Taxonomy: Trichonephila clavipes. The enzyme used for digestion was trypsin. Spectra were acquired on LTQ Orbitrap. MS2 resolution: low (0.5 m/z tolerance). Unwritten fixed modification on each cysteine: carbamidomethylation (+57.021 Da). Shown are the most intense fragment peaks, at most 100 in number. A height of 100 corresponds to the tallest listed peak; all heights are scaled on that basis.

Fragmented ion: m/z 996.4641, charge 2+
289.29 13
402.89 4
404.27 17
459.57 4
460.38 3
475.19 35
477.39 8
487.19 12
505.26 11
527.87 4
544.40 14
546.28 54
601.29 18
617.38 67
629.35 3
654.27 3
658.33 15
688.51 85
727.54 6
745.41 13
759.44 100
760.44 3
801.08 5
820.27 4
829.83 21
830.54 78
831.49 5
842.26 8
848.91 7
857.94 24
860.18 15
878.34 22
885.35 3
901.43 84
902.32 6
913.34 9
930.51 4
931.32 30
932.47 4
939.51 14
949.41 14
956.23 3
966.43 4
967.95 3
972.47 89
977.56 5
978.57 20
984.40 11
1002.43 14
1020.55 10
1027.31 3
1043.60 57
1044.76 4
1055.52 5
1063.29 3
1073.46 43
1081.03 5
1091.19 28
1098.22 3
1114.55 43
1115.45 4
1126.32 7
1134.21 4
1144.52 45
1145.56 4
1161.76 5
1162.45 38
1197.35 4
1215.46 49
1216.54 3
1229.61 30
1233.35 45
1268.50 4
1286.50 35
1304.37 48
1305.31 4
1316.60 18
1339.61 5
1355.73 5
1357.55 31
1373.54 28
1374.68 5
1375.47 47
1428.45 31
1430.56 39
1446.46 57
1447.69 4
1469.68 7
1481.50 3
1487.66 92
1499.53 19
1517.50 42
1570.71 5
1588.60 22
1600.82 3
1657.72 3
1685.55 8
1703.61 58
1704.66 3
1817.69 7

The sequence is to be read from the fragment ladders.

With a charge of 2+, the precursor at m/z 996.4641 amounts to 1990.914 Da as a neutral molecule.

y ladder (C-terminus first), start = water + proton (19.018):
y(n) 289.29: +270.27 = maybe N + R; order not shown
y(n) 404.27: +114.98 = D
y(n) 475.19: +70.92 = A
y(n) 546.28: +71.09 = A
y(n) 617.38: +71.10 = A
y(n) 688.51: +71.13 = A
y(n) 759.44: +70.93 = A
y(n) 830.54: +71.10 = A
y(n) 901.43: +70.89 = A
y(n) 972.47: +71.04 = A
y(n) 1043.60: +71.13 = A
y(n) 1114.55: +70.95 = A
y(n) 1229.61: +115.06 = D
y(n) 1316.60: +86.99 = S
y(n) 1373.54: +56.94 = G
y(n) 1430.56: +57.02 = G
y(n) 1487.66: +57.10 = G
y(n) 1600.82: +113.16 = L/I
y(n) 1657.72: +56.90 = G
Last y ion to whole peptide (MH+): 334.20 = a gap, not read here

b ions in order from the N-terminus, measured from a proton (1.007):
b(n) 505.26: +504.25 = a gap, not read here
b(n) 878.34: +373.08 = a gap, not read here
b(n) 949.41: +71.07 = A
b(n) 1020.55: +71.14 = A
b(n) 1162.45: +141.90 = maybe A + A
b(n) 1233.35: +70.90 = A
b(n) 1304.37: +71.02 = A
b(n) 1375.47: +71.10 = A
b(n) 1446.46: +70.99 = A
b(n) 1517.50: +71.04 = A
b(n) 1588.60: +71.10 = A
b(n) 1703.61: +115.01 = D
b(n) 1817.69: +114.08 = maybe N, or G + G
What is left from the last b ion to MH+ less water: 156.22 = R

Combined: {334.20}GLGGGSDAAAAAAAAAAD{114.08}R. These steps give only the mass of each gap. Any L could be I.

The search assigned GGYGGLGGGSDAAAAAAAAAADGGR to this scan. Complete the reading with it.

GGYG accounts for the 334.20 gap (calc. 334.128).
GG accounts for the 114.08 gap (calc. 114.043).
Calculated mass 1990.909 Da; observed 1990.914 Da.

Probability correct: 99%
Peak assignments: 759.44 is y9, 1487.66 is y19, 972.47 is y12, 688.51 is y8, 901.43 is y11, 830.54 is y10, 617.38 is y7, 1703.61 is b22, 1446.46 is b19, 1043.60 is y13, 546.28 is y6, 1215.46 is b16-H2O, 1304.37 is b17, 1375.47 is b18, 1233.35 is b16, 1144.52 is b15-H2O, 1073.46 is b14-H2O, 1114.55 is y14, 1517.50 is b20, 1430.56 is y18, 1162.45 is b15, 1286.50 is b17-H2O, 475.19 is y5, 1357.55 is b18-H2O, 931.32 is b12-H2O, 1229.61 is y15, 1373.54 is y17, 857.94 is y22 2+, 878.34 is b11, 1588.60 is b21, 829.83 is y21 2+, 1499.53 is b20-H2O, 601.29 is b8-H2O, 1316.60 is y16, 404.27 is y4, 860.18 is b11-H2O, 658.33 is b9-H2O, 544.40 is b7-H2O, 1002.43 is b13-H2O, 949.41 is b12, 939.51 is y23 2+, 745.41 is b10-H2O, 289.29 is y3, 487.19 is b6-H2O, 505.26 is b6, 1020.55 is b13, 1817.69 is b24, 1469.68 is y19-H2O, 902.32 is y11 isotope, 801.08 is y20 2+, 1570.71 is b21-H2O, 1374.68 is y17 isotope, 831.49 is y10 isotope, 1355.73 is y17-H2O, 1305.31 is b17 isotope, 1044.76 is y13 isotope, 1115.45 is y14 isotope, 932.47 is b12-H2O isotope, 1145.56 is b15-H2O isotope, 1704.66 is b22 isotope, 1657.72 is y21, 760.44 is y9 isotope, 967.95 is y24 2+, 1600.82 is y20, 1216.54 is b16-H2O isotope